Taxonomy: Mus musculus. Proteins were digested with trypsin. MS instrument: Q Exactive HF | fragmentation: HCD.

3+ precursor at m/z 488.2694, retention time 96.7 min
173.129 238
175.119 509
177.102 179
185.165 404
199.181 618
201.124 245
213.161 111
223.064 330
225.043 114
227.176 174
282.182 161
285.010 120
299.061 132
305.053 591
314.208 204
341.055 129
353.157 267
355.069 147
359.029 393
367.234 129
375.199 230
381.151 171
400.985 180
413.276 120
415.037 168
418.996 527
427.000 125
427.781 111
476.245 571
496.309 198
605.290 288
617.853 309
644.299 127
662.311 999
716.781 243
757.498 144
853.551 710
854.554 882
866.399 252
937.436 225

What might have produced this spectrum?
IVSLLAGFGETAER, probability 0.99

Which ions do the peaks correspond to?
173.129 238 n/a
175.119 509 y1
177.102 179 n/a
185.165 404 a2
199.181 618 n/a
201.124 245 n/a
213.161 111 b2
223.064 330 n/a
225.043 114 n/a
227.176 174 n/a
282.182 161 b3-H2O
285.010 120 n/a
299.061 132 n/a
305.053 591 n/a
314.208 204 internal SLL
341.055 129 n/a
353.157 267 n/a
355.069 147 n/a
359.029 393 n/a
367.234 129 n/a
375.199 230 y3
381.151 171 n/a
400.985 180 n/a
413.276 120 b4
415.037 168 n/a
418.996 527 n/a
427.000 125 n/a
427.781 111 n/a
476.245 571 y4
496.309 198 n/a
605.290 288 y5
617.853 309 n/a
644.299 127 y6-H2O
662.311 999 y6
716.781 243 n/a
757.498 144 n/a
853.551 710 n/a
854.554 882 n/a
866.399 252 y8
937.436 225 y9

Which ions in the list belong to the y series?
y1, y3, y4, y5, y6, y8 and y9.

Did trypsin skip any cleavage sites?
None.

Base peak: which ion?
Peak at m/z 662.311, assigned y6: the last 6 residues (GETAER), charge 1+.

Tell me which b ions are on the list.
b2 and b4.